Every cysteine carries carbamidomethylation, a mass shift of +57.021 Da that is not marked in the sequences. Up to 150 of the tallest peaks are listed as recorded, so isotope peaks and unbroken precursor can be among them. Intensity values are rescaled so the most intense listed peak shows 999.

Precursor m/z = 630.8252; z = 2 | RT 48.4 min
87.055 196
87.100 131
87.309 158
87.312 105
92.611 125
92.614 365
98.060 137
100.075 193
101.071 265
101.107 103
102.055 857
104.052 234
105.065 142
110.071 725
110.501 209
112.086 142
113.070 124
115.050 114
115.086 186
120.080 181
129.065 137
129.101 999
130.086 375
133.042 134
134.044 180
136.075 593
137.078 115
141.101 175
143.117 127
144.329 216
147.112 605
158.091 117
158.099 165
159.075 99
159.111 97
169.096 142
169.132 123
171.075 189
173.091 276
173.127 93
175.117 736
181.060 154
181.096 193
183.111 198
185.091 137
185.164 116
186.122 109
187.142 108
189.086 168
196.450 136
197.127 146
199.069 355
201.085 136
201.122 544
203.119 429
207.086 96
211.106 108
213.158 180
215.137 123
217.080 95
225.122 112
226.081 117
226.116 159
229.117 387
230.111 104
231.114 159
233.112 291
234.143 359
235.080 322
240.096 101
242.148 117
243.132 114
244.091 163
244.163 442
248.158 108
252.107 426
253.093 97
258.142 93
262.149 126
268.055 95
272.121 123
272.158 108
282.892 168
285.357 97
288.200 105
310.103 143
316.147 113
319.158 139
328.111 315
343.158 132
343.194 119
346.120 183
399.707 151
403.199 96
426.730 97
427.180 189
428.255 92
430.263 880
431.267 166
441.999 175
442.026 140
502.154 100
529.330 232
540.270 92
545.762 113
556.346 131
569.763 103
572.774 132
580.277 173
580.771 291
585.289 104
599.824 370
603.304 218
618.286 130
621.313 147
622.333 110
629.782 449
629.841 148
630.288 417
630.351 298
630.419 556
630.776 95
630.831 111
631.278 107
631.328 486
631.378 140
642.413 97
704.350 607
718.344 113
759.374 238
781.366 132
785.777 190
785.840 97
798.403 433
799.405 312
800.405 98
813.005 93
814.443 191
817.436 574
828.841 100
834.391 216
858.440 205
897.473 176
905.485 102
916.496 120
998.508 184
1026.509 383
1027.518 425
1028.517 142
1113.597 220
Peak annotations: y1-H2O 129.101, y4 430.263, imm(E) 102.055, y1 147.112, a2 201.122, b2 229.117, y1-NH3 130.086, y2 234.143, imm(M) 104.052, y5 529.330, imm(N) 87.055, y4 13C 431.267, b3 343.158, y10-NH3^2 572.774, b2-H2O 211.106, imm(K) 101.107, y6 642.413
Sequence: VENM[Oxidation]ELVPVSK
Est. probability: 0.90
Other candidates: nothing close
Molecular formula: C54H93N13O19S | Monoisotopic mass: 1259.6431 Da | Precursor error: -5.8 ppm | Share of listed intensity explained: 20%
Probably co-isolated: ESEVLTGNLGDK [z=2] - b2 217.080, y3 319.158, b3 346.120, y6 603.304, y7 704.350, y8 817.436

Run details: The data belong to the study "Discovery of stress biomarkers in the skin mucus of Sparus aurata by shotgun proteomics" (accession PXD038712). Species of origin: Sparus aurata. Sample conditions: material: skin mucus; treatment: repeated net-handling. Peptides were generated by digestion with trypsin. These spectra were measured on Q Exactive.